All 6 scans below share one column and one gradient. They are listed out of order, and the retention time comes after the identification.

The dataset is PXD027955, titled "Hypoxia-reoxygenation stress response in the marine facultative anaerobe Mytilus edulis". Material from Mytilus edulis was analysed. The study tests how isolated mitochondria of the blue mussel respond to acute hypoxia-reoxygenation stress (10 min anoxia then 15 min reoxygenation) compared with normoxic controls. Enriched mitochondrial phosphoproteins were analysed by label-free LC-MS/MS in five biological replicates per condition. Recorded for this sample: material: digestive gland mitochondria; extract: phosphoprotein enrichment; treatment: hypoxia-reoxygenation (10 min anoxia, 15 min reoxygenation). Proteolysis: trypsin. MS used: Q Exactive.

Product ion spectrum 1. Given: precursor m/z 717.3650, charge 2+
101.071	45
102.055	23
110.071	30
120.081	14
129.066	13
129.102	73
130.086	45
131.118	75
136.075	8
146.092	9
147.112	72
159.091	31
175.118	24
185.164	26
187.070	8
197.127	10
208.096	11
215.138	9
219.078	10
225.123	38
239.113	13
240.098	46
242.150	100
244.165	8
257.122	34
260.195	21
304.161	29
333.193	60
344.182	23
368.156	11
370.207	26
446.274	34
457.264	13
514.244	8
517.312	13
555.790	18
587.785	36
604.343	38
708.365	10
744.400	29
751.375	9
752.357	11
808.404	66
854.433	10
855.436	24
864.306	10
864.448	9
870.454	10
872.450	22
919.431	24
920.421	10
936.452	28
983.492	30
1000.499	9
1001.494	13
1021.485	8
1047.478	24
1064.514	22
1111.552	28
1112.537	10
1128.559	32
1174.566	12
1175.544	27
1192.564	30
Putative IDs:
- LQQQQGM(ox)SALWK: 0.99
Labelled peaks: 147.112 is y1, 333.193 is y2, 446.274 is y3, 517.312 is y4, 604.343 is y5, 751.375 is y6, 808.404 is y7, 936.452 is y8, 1064.514 is y9, 1192.564 is y10, 242.150 is b2, 370.207 is b3, 129.102 is y1-H2O, 130.086 is y1-NH3, 744.400 is y7-CH4SO, 919.431 is y8-NH3, 1047.478 is y9-NH3, 1174.566 is y10-H2O, 1175.544 is y10-NH3, 587.785 is y10-H2O++, 225.123 is b2-NH3, 708.365 is precursor-H2O++, 257.122 is QQ internal, 101.071 is immonium Q, 159.091 is immonium W
tR = 51.1 min

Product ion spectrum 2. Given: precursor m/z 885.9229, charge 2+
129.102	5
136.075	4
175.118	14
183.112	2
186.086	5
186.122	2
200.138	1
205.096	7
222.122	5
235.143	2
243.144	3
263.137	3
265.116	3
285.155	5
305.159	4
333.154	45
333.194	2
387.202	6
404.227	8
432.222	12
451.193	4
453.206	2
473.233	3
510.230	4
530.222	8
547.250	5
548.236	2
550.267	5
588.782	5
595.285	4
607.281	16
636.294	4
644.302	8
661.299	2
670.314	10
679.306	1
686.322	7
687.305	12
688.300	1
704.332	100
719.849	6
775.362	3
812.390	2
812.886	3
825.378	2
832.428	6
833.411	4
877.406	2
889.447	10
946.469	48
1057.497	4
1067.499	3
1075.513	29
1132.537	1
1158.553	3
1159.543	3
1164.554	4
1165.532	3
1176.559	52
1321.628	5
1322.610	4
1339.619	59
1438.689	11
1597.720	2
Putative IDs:
- FGQVYTEGGKPPGYDR: 0.99
Labelled peaks: 175.118 is y1, 453.206 is y3, 510.230 is y4, 607.281 is y5, 704.332 is y6, 832.428 is y7, 889.447 is y8, 946.469 is y9, 1075.513 is y10, 1176.559 is y11, 588.782 is y11++, 1339.619 is y12, 670.314 is y12++, 1438.689 is y13, 719.849 is y13++, 812.390 is y15++, 205.096 is b2, 333.154 is b3, 432.222 is b4, 595.285 is b5, 825.378 is b7, 1164.554 is b11, 686.322 is y6-H2O, 687.305 is y6-NH3, 1057.497 is y10-H2O, 1158.553 is y11-H2O, 1159.543 is y11-NH3, 775.362 is y14-NH3++, 679.306 is b6-NH3, 305.159 is a3, 404.227 is a4, 877.406 is precursor-NH3++, 186.086 is GQ internal, 186.122 is GK internal, 235.143 is VY-CO internal, 243.144 is GGK internal, 263.137 is VY internal, 265.116 is YT internal, 285.155 is GQV internal, 530.222 is PPGYD internal, 136.075 is immonium Y, 812.886 is y15++ isotope
tR = 55.7 min

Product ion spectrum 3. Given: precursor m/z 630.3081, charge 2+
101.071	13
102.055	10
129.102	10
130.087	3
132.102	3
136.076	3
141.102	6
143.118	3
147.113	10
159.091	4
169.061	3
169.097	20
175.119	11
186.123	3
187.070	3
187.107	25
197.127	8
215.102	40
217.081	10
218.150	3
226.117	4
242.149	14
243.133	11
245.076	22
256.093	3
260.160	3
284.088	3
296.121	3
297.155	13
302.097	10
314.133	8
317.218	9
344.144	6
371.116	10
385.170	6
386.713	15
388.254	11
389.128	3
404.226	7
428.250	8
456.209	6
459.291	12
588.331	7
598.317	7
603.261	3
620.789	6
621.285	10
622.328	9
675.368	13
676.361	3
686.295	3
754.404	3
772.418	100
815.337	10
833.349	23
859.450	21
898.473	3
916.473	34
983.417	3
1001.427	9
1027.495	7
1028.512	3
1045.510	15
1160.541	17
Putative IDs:
- VDEGSPSEAAGLK: 0.99
Labelled peaks: 147.113 is y1, 317.218 is y3, 388.254 is y4, 459.291 is y5, 588.331 is y6, 675.368 is y7, 772.418 is y8, 386.713 is y8++, 859.450 is y9, 916.473 is y10, 1045.510 is y11, 1160.541 is y12, 215.102 is b2, 344.144 is b3, 129.102 is y1-H2O, 130.087 is y1-NH3, 754.404 is y8-H2O, 1027.495 is y11-H2O, 187.107 is a2, 169.061 is EG-H2O internal, 187.070 is EG internal, 217.081 is SE internal, 242.149 is AGL internal, 245.076 is DE internal, 284.088 is DEG-H2O internal, 296.121 is PSE-H2O internal, 302.097 is DEG internal, 314.133 is PSE internal, 385.170 is PSEA internal, 389.128 is DEGS internal, 456.209 is PSEAA internal, 102.055 is immonium E
tR = 44.9 min

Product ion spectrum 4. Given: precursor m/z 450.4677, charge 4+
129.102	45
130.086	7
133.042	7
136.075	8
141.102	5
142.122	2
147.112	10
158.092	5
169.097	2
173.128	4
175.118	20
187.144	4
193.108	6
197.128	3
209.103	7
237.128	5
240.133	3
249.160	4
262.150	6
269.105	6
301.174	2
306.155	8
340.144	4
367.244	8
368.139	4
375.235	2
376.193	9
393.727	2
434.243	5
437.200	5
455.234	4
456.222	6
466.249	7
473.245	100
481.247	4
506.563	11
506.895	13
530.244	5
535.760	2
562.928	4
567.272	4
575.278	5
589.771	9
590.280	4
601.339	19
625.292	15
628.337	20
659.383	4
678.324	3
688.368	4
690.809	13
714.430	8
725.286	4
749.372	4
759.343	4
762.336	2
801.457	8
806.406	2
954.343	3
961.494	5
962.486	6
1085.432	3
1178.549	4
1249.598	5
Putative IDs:
- IPAHMAGC(cam)C(cam)SLKPSGGR: 0.99
Labelled peaks: 175.118 is y1, 376.193 is y4, 473.245 is y5, 237.128 is y5++, 601.339 is y6, 301.174 is y6++, 714.430 is y7, 801.457 is y8, 961.494 is y9, 481.247 is y9++, 1178.549 is y11, 589.771 is y11++, 1249.598 is y12, 625.292 is y12++, 690.809 is y13++, 759.343 is y14++, 506.563 is y14+++, 530.244 is y15+++, 1085.432 is b10, 158.092 is y1-NH3, 455.234 is y5-H2O, 456.222 is y5-NH3, 141.102 is PA-CO internal, 169.097 is PA internal, 209.103 is AH internal, 269.105 is HM internal, 306.155 is PAH internal, 340.144 is AHM internal, 133.042 is immonium C(cam), 506.895 is y14+++ isotope
tR = 28.9 min

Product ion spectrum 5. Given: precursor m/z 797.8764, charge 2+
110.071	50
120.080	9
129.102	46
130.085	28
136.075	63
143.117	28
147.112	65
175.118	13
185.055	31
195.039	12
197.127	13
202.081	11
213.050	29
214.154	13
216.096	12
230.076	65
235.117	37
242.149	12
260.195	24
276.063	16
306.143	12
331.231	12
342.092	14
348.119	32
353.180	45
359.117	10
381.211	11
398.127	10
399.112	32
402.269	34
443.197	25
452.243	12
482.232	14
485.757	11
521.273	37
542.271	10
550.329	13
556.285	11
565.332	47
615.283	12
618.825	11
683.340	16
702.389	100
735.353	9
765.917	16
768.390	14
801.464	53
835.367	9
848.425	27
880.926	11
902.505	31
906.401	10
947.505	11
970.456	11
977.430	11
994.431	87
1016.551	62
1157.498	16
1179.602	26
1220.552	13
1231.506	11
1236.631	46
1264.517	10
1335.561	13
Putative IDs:
- DNEGYNTVHYAALK: 0.99
Labelled peaks: 147.112 is y1, 260.195 is y2, 331.231 is y3, 402.269 is y4, 565.332 is y5, 702.389 is y6, 801.464 is y7, 902.505 is y8, 1016.551 is y9, 1179.602 is y10, 1236.631 is y11, 618.825 is y11++, 683.340 is y12++, 230.076 is b2, 359.117 is b3, 1264.517 is b11, 1335.561 is b12, 129.102 is y1-H2O, 130.085 is y1-NH3, 213.050 is b2-NH3, 342.092 is b3-NH3, 398.127 is b4-H2O, 399.112 is b4-NH3, 202.081 is a2, 216.096 is NT internal, 306.143 is YAA internal, 110.071 is immonium H, 136.075 is immonium Y
tR = 60.2 min

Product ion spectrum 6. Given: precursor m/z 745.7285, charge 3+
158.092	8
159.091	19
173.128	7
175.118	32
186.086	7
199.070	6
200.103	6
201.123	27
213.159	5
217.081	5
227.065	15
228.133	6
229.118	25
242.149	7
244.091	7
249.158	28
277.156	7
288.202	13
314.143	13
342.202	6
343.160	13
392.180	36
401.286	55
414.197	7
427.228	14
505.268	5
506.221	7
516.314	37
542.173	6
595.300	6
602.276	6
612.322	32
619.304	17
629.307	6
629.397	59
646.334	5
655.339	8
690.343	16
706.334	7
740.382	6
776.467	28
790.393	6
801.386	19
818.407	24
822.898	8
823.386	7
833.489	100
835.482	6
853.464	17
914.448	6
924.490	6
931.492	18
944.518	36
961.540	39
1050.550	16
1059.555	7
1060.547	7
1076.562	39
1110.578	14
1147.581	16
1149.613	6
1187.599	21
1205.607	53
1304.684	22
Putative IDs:
- LYDINAQLVEDQGFLDLLR: 0.99
Labelled peaks: 175.118 is y1, 288.202 is y2, 401.286 is y3, 516.314 is y4, 629.397 is y5, 776.467 is y6, 833.489 is y7, 961.540 is y8, 1076.562 is y9, 1205.607 is y10, 1304.684 is y11, 277.156 is b2, 392.180 is b3, 505.268 is b4, 619.304 is b5, 690.343 is b6, 818.407 is b7, 931.492 is b8, 158.092 is y1-NH3, 944.518 is y8-NH3, 1059.555 is y9-NH3, 1187.599 is y10-H2O, 602.276 is b5-NH3, 801.386 is b7-NH3, 914.448 is b8-NH3, 249.158 is a2, 186.086 is NA internal, 200.103 is AQ internal, 201.123 is DI-CO internal, 213.159 is LV internal, 228.133 is IN internal, 229.118 is DI internal, 242.149 is QL internal, 244.091 is DQ internal, 314.143 is NAQ internal, 342.202 is LVE internal, 343.160 is DIN internal, 414.197 is DINA internal, 427.228 is INAQ internal, 506.221 is YDIN internal
tR = 149.4 min